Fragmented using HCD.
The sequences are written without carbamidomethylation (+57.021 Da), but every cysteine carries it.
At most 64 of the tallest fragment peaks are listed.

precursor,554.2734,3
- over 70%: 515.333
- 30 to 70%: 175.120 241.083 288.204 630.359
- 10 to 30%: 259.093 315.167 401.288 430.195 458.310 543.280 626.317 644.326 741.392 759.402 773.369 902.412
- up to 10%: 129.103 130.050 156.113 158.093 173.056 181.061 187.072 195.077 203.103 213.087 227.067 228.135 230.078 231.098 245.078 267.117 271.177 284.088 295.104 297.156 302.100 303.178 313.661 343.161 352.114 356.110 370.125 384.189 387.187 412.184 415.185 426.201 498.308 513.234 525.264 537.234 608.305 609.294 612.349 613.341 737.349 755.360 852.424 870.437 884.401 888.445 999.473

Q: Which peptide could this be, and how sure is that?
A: KGEDLTEEEDGGIIR - 99%

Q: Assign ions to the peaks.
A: [(158.093, "y1-NH3+"), (173.056, "internal DG"), (175.120, "y1+"), (187.072, "internal GE"), (203.103, "internal TE-CO"), (213.087, "internal TE-H2O"), (227.067, "internal ED-H2O"), (228.135, "internal GGI"), (230.078, "internal DGG"), (231.098, "internal TE"), (241.083, "internal EE-H2O"), (245.078, "internal ED"), (259.093, "internal EE"), (271.177, "y2-NH3+"), (284.088, "internal GED-H2O"), (288.204, "y2+"), (297.156, "b3-H2O+"), (302.100, "internal GED"), (313.661, "b6-H2O++"), (315.167, "b3+"), (343.161, "internal DGGI"), (387.187, "b7++"), (401.288, "y3+"), (412.184, "b4-H2O+"), (415.185, "internal GEDL"), (430.195, "b4+"), (458.310, "y4+"), (498.308, "y5-NH3+"), (515.333, "y5+"), (525.264, "b5-H2O+"), (543.280, "b5+"), (612.349, "y6-H2O+"), (626.317, "b6-H2O+"), (630.359, "y6+"), (644.326, "b6+"), (741.392, "y7-H2O+"), (755.360, "b7-H2O+"), (759.402, "y7+"), (773.369, "b7+"), (870.437, "y8-H2O+"), (884.401, "b8-H2O+"), (888.445, "y8+"), (902.412, "b8+"), (999.473, "y9-H2O+")]